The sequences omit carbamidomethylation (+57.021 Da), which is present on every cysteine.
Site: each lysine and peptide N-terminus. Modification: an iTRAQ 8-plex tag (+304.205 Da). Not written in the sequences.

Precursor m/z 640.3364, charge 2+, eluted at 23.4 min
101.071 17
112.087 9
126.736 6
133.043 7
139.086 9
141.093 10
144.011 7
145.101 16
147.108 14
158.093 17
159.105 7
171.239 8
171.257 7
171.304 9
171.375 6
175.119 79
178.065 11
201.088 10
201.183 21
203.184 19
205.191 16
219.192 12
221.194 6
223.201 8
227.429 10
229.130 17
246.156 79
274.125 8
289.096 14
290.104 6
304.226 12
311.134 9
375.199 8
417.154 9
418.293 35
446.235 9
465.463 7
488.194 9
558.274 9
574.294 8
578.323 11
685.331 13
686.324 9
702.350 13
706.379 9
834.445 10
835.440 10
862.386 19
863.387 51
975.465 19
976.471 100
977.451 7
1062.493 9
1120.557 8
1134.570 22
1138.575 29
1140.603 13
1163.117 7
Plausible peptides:
1) LCQQAEAR [99%]
Molecular formula: C45[13C]7H90N17[15N]O17S | Precursor mass error: -5.8 ppm | Cleavages seen: 7 of 7 | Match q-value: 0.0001 | From protein: SH3 domain-binding protein 5 (SH3BP5L, A0A452DZK6) | Residues: 200-207 | Measured neutral mass: 1278.658 Da
Peak labels:
m/z 175.119: y1
m/z 246.156: y2
m/z 375.199: y3
m/z 446.235: y4
m/z 574.294: y5
m/z 702.350: y6
m/z 862.386: y7
m/z 418.293: b1
m/z 578.323: b2
m/z 706.379: b3
m/z 834.445: b4
m/z 158.093: y1-17
m/z 229.130: y2-17
m/z 685.331: y6-17
m/z 417.154: internal-CQQ
m/z 488.194: internal-CQQA
m/z 101.071: imm. Q
m/z 112.087: imm. R-17
m/z 133.043: imm. C(cam)

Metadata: The sample analysed here came from Capra hircus. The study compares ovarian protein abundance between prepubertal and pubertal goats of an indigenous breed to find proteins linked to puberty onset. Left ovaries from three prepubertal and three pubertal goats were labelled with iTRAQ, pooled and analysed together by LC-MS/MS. Sample details: strain: Anhui white goat; material: ovary; itraq mix: prepubertal and pubertal ovaries. Protease for the digest: trypsin. The mass spectrometer was Q Exactive HF.